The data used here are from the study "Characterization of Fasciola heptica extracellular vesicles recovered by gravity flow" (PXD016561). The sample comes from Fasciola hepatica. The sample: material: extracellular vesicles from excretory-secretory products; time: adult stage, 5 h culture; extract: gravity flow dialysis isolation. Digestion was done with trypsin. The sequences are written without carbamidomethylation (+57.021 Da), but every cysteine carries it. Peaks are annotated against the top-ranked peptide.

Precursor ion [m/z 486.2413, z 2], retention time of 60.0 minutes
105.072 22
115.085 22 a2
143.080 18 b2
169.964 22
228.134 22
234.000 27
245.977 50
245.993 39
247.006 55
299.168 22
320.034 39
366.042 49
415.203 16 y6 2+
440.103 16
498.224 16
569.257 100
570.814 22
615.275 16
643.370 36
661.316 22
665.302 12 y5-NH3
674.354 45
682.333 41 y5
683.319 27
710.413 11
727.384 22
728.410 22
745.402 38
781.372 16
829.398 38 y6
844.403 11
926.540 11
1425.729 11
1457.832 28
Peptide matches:
- AAFLAYCR 0.90
PTMs: only the fixed ones
Monoisotopic mass: 970.4695 Da
Precursor mass error: -1.5 ppm
Intensity explained: 15%
Bonds covered: 2 of 7
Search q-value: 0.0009
Protein match: P25-alpha domain containing protein (D915_002061, A0A4E0RI00)
Protein positions: 12-19
Organism: Fasciola hepatica